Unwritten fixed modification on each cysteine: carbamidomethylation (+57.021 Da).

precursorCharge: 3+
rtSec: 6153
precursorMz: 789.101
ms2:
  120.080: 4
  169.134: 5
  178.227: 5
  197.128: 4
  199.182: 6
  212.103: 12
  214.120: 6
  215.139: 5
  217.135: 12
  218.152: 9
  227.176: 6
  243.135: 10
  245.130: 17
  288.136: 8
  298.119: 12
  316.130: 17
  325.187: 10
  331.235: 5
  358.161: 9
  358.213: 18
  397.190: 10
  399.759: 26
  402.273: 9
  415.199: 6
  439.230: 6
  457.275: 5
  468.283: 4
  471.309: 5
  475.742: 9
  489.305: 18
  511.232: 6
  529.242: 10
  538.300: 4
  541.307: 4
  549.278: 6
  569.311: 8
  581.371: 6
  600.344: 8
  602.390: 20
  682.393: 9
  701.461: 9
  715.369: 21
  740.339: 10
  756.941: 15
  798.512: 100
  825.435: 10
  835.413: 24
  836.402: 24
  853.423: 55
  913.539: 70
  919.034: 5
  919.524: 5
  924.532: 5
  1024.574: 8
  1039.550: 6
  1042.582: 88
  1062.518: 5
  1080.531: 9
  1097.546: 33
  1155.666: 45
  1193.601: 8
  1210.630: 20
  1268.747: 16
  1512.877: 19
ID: EWVNPNLPFLLEDPVLSAIAK
Conf.: very high, 99%
Mods: none | Elemental formula: C112H173N25O31 | Matched intensity: 92% | Cleavages seen: 16 of 20 | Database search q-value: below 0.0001 | Observed mass: 2364.281 Da | Residues the ladder does not order: E1-W2, P5-N6, P8-F9, A20-K21
Peak identities: 798.512 = y8, 1042.582 = y10, 913.539 = y9, 853.423 = b7, 1155.666 = y11, 1097.546 = b9, 399.759 = y8++, 835.413 = b7-H2O, 836.402 = b7-NH3, 715.369 = int(PFLLED), 602.390 = y6, 1210.630 = b10, 1512.877 = y14, 358.213 = int(LPF), 489.305 = y5, 245.130 = int(PF), 316.130 = b2, 1268.747 = y12, 756.941 = y14++, 217.135 = int(PF-CO), 298.119 = b2-H2O, 212.103 = int(NP), 325.187 = int(PNL), 397.190 = b3-H2O, 529.242 = b4, 243.135 = int(LE), 740.339 = b6, 701.461 = y7, 682.393 = int(PNLPFL), 358.161 = int(LED), 218.152 = y2, 402.273 = y4, 569.311 = int(PNLPF), 1024.574 = y10-H2O, 600.344 = int(PFLLE), 1193.601 = b10-NH3, 288.136 = a2, 439.230 = int(NPNL), 511.232 = b4-H2O, 581.371 = int(PVLSAI), 214.120 = int(VN), 415.199 = b3, 227.176 = int(LL), 199.182 = int(LL-CO), 331.235 = y3, 169.134 = int(PV-CO), 919.034 = y17++, 457.275 = y9++, 215.139 = int(LE-CO), 468.283 = int(PVLSA), 120.080 = imm(F), 197.128 = int(PV)

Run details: Proteolytic enzyme: trypsin. The fragmentation method was HCD, and the measurements were made on Orbitrap Fusion Lumos.